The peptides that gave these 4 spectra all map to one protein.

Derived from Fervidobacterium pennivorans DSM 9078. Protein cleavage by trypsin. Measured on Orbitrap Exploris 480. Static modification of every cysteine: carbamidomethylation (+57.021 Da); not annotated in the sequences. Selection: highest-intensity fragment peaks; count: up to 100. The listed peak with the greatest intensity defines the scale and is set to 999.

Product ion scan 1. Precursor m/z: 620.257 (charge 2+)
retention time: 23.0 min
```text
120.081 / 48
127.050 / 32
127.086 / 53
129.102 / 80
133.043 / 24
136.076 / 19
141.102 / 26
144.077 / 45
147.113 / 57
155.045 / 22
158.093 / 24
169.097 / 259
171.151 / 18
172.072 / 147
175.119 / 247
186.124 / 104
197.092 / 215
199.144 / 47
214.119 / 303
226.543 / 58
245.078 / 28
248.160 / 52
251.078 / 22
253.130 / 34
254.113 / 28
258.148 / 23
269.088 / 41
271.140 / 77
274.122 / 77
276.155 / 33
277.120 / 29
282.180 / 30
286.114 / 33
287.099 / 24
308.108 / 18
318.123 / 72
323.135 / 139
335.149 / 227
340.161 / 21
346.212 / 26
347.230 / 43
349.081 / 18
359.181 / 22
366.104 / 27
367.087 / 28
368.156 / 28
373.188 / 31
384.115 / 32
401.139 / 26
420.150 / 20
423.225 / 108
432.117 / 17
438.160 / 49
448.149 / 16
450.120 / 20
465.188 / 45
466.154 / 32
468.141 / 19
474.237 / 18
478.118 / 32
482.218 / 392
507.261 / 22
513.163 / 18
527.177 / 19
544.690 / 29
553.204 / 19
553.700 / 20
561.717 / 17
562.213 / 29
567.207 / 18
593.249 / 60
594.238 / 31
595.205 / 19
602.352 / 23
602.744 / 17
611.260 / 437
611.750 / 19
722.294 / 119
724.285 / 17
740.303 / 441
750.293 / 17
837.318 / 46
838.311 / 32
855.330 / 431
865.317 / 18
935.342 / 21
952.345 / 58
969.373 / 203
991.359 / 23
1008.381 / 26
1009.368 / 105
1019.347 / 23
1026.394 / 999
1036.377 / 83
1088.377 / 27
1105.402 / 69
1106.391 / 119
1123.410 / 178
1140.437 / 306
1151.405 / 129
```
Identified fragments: 175.119 [y1]; 335.149 [y2]; 482.218 [y3]; 611.260 [y4]; 740.303 [y5]; 855.330 [y6]; 969.373 [y7]; 1026.394 [y8]; 1140.437 [y9]; 214.119 [b2]; 271.140 [b3]; 158.093 [y1-NH3]; 318.123 [y2-NH3]; 465.188 [y3-NH3]; 593.249 [y4-H2O]; 594.238 [y4-NH3]; 722.294 [y5-H2O]; 837.318 [y6-H2O]; 838.311 [y6-NH3]; 952.345 [y7-NH3]; 1008.381 [y8-H2O]; 1009.368 [y8-NH3]; 1123.410 [y9-NH3]; 561.717 [y9-H2O++]; 562.213 [y9-NH3++]; 197.092 [b2-NH3]; 253.130 [b3-H2O]; 254.113 [b3-NH3]; 368.156 [b4-NH3]; 186.124 [a2]; 144.077 [internal-NG-CO]; 172.072 [internal-NG]; 245.078 [internal-DE]; 277.120 [internal-EF]; 286.114 [internal-NGN]; 287.099 [internal-GND]; 308.108 [internal-FC]; 401.139 [internal-NGND]; 120.081 [imm F]; 133.043 [imm C(cam)]
ID: VNGNDEEFCR - 0.99

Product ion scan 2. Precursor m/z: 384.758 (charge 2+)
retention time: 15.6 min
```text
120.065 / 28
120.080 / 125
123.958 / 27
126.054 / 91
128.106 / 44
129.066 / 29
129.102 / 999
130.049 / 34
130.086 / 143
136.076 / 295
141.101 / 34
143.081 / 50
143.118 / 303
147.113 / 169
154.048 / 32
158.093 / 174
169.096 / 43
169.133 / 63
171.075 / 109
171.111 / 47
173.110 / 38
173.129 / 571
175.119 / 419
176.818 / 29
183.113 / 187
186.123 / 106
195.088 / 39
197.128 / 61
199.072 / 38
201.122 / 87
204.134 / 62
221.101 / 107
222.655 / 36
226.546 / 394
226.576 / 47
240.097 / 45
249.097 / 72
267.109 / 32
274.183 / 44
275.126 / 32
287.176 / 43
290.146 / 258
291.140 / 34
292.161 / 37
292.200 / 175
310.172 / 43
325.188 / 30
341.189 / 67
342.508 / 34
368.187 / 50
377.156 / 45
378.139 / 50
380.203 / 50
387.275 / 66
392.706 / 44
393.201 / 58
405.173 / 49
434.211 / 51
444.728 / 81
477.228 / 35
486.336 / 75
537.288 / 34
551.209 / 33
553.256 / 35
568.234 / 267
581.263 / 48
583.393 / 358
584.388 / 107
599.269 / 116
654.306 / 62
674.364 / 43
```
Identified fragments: 175.119 [y1]; 274.183 [y2]; 387.275 [y3]; 486.336 [y4]; 583.393 [y5]; 292.200 [y5++]; 186.123 [b2]; 158.093 [y1-NH3]; 169.096 [b2-NH3]; 183.113 [b4-NH3++]
ID: GKPVIVR - 0.95

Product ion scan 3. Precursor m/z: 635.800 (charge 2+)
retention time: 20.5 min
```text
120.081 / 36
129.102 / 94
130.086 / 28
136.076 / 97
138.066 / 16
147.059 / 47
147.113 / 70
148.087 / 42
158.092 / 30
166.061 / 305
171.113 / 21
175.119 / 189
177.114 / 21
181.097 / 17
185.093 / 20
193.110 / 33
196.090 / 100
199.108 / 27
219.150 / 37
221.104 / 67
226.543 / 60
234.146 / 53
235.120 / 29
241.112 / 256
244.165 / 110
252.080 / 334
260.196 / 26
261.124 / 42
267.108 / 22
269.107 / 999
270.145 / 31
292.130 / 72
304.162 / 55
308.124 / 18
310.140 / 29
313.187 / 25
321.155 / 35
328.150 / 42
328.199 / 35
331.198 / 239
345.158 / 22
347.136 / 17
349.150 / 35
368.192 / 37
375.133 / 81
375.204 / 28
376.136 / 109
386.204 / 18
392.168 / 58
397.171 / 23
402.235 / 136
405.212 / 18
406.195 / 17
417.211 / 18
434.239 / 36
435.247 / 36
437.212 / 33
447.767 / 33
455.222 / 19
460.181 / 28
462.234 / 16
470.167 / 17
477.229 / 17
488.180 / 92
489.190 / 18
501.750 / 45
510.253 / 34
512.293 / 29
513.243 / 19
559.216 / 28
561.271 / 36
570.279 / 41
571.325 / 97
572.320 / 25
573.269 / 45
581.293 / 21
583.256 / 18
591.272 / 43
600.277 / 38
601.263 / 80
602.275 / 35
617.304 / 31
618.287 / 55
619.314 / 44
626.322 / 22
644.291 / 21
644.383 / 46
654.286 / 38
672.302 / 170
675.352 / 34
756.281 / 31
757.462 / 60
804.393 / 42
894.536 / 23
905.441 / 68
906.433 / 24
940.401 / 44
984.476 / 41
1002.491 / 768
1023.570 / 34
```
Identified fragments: 147.113 [y1]; 234.146 [y2]; 331.198 [y3]; 402.235 [y4]; 675.352 [y6]; 804.393 [y7]; 905.441 [y8]; 1002.491 [y9]; 501.750 [y9++]; 570.279 [y10++]; 269.107 [b2]; 756.281 [b6]; 940.401 [b8]; 129.102 [y1-H2O]; 130.086 [y1-NH3]; 313.187 [y3-H2O]; 984.476 [y9-H2O]; 561.271 [y10-H2O++]; 241.112 [a2]; 171.113 [internal-PT-CO]; 181.097 [internal-PT-H2O]; 185.093 [internal-PS]; 199.108 [internal-PT]; 235.120 [internal-HP]; 310.140 [internal-PTE-H2O]; 328.150 [internal-PTE]; 345.158 [internal-CIA]; 488.180 [internal-PTEC]; 601.263 [internal-PTECI]; 672.302 [internal-PTECIA]
ID: MHPTECIAPSK - 0.99

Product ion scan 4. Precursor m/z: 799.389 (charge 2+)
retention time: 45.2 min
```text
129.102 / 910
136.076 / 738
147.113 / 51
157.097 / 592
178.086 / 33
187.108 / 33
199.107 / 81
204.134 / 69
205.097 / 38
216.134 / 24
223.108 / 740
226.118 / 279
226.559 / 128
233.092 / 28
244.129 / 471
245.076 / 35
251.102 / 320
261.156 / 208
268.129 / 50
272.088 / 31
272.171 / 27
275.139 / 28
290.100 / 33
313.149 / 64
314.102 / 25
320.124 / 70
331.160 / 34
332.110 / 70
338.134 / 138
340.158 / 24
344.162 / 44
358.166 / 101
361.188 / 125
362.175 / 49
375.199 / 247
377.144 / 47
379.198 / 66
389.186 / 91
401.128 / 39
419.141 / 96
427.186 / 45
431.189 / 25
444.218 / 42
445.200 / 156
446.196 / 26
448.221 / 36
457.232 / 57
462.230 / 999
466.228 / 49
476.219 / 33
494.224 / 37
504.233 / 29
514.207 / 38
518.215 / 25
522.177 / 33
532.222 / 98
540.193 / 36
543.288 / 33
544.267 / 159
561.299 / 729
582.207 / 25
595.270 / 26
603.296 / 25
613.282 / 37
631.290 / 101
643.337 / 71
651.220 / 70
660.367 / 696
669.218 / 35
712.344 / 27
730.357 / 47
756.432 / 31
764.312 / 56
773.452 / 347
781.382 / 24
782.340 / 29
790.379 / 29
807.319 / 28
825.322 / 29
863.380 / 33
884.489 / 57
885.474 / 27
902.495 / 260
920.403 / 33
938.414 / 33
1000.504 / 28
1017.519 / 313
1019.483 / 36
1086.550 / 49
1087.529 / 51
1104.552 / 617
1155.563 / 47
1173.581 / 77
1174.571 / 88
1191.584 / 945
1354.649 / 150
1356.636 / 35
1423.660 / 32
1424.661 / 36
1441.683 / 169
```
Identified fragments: 147.113 [y1]; 204.134 [y2]; 261.156 [y3]; 375.199 [y4]; 462.230 [y5]; 561.299 [y6]; 660.367 [y7]; 773.452 [y8]; 902.495 [y9]; 1017.519 [y10]; 1104.552 [y11]; 1191.584 [y12]; 1354.649 [y13]; 1441.683 [y14]; 157.097 [b2]; 244.129 [b3]; 494.224 [b5]; 825.322 [b8]; 938.414 [b9]; 187.108 [y2-NH3]; 444.218 [y5-H2O]; 445.200 [y5-NH3]; 543.288 [y6-H2O]; 544.267 [y6-NH3]; 643.337 [y7-NH3]; 756.432 [y8-NH3]; 884.489 [y9-H2O]; 885.474 [y9-NH3]; 1000.504 [y10-NH3]; 1086.550 [y11-H2O]; 1087.529 [y11-NH3]; 1173.581 [y12-H2O]; 1423.660 [y14-H2O]; 1424.661 [y14-NH3]; 712.344 [y14-H2O++]; 226.118 [b3-H2O]; 389.186 [b4-H2O]; 476.219 [b5-H2O]; 807.319 [b8-H2O]; 920.403 [b9-H2O]; 129.102 [a2]; 216.134 [a3]; 466.228 [a5]; 790.379 [parent-H2O++]; 223.108 [internal-SY-CO]; 233.092 [internal-SY-H2O]; 245.076 [internal-DE]; 251.102 [internal-SY]; 272.088 [internal-SSD-H2O]; 290.100 [internal-SSD]; 320.124 [internal-SYS-H2O]; 332.110 [internal-SDE]; 338.134 [internal-SYS]; 419.141 [internal-SSDE]; 457.232 [internal-DEIV]; 136.076 [imm Y]
ID: GVSYSSDEIVVSNGGK - 0.99

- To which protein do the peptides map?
  Aspartate/tyrosine/aromatic aminotransferase (Ferpe_1083, H9UCE5).

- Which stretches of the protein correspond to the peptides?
  MHPTECIAPSK (1-11), GVSYSSDEIVVSNGGK (82-97), GKPVIVR (133-139), VNGNDEEFCR (319-328).

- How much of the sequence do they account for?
  The peptides include 44 of the 376 residues of the protein (12%).